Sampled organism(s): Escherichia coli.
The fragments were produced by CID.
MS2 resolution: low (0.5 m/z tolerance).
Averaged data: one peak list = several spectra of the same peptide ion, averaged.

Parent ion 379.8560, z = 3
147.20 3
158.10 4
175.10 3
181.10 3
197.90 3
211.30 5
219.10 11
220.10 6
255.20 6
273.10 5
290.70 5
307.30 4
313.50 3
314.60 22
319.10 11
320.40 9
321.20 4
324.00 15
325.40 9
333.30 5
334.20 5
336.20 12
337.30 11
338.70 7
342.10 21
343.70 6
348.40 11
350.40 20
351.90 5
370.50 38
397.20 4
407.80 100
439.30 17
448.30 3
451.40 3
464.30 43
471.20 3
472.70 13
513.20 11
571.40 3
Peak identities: 147.20 y1 +K, 333.30 y3 +EG, 314.60 y6^2 +SHA, 350.40 y7^2 +A, 407.80 y8^2 +D, 464.30 y9^2 +I, 211.30 b2 +Q(pyro)V, 439.30 b4 +ID
Proposed peptide: Q(pyro)VIDASHAEGK
Confidence in the match: 0.99
Close rivals: nothing close
Modifications: cyclisation to pyroglutamate on Q1 | Theoretical neutral mass: 1136.5462 Da | Share of listed intensity explained: 45% | Source protein: Phosphoenolpyruvate-protein phosphotransferase (ptsI, P08839) | Residues: 487-497